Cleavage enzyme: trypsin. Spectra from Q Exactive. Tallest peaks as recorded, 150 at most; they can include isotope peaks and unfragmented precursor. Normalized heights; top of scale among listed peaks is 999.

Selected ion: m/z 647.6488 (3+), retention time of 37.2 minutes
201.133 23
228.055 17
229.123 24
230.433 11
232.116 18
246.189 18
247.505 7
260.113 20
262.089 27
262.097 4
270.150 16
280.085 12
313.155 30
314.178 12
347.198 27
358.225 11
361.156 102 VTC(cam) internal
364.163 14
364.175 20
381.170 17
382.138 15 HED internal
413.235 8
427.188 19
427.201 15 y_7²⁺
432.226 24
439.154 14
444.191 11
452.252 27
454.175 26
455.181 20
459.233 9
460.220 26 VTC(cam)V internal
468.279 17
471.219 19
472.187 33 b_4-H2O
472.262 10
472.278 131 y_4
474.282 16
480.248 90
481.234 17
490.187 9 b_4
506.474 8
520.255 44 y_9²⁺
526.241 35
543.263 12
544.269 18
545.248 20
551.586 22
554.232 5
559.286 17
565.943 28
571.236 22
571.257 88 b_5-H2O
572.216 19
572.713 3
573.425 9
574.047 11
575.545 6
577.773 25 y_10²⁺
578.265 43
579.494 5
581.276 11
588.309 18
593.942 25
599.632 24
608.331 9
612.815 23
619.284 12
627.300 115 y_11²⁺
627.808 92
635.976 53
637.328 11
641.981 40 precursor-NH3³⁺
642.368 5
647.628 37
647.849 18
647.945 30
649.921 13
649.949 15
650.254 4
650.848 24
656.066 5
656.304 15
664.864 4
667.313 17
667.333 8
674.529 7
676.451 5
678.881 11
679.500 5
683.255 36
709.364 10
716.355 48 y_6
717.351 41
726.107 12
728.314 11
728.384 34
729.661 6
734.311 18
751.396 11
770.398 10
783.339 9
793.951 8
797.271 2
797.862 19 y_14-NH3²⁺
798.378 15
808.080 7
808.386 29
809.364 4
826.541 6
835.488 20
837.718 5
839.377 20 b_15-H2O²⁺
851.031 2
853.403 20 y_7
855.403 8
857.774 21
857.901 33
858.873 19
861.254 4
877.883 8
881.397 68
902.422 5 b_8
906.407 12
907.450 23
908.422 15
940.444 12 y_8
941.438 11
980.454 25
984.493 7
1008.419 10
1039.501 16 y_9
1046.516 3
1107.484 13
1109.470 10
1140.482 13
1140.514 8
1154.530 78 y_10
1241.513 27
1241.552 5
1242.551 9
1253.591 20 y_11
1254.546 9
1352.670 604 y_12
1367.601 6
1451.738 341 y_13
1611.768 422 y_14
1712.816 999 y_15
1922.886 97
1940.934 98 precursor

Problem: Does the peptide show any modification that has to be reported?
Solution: Yes, as follows: carbamidomethylation on C4.

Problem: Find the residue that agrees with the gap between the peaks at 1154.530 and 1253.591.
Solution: With a residue mass of 99.068, valine (V) matches the gap of 99.061.

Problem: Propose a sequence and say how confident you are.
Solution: {"EVTC(cam)VVVDVSHEDPEVK": "99%"}

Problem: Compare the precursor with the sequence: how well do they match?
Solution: From the calculated m/z, 647.6472, an error of +2.5 ppm follows.

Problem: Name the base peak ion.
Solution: That peak, m/z 1712.816, is y_15: the last 15 residues (TCVVVDVSHEDPEVK), charge 1+.

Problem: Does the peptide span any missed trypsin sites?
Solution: There are none.

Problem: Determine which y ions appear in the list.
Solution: y4, y6, y7, y8, y9, y10, y11, y12, y13, y14 and y15.